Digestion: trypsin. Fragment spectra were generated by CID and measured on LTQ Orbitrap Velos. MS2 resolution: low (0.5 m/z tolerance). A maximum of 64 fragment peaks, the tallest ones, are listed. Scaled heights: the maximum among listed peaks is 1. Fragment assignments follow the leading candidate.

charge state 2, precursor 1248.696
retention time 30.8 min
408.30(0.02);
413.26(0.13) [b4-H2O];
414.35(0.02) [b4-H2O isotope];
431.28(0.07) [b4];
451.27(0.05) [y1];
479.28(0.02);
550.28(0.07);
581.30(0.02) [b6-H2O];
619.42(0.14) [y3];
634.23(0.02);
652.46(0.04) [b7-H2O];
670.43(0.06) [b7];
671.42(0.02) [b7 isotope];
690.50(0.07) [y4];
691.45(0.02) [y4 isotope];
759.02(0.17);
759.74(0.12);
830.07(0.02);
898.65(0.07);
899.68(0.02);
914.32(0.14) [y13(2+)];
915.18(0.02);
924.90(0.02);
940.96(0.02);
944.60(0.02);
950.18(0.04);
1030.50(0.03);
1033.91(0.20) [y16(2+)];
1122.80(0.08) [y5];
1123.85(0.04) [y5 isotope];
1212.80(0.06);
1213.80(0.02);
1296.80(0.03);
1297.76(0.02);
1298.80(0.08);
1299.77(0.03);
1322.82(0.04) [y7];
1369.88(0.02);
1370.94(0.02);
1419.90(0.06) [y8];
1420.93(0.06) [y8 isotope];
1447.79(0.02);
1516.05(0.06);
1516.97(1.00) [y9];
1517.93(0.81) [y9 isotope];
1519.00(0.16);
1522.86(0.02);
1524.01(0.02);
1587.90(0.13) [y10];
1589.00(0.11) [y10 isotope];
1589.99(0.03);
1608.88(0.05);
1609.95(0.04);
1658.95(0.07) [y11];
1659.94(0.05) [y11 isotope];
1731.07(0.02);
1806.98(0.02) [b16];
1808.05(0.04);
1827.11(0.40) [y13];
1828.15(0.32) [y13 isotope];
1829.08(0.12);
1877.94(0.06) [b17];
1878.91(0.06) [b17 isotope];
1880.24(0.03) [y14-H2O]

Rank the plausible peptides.
1. [Acetyl]-SETAPAAPAAAPPAEK[iTRAQ8plex]APAK[iTRAQ8plex] (almost certain, 99%)

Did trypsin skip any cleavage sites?
Cleavage was missed after K16, for a total of 1.

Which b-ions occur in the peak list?
b4, b7, b16 and b17.

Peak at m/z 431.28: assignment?
m/z 431.28: b4, the first 4 residues (SETA), charge 1+.

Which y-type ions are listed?
y1, y3, y4, y5, y7, y8, y9, y10, y11, y13 and y16.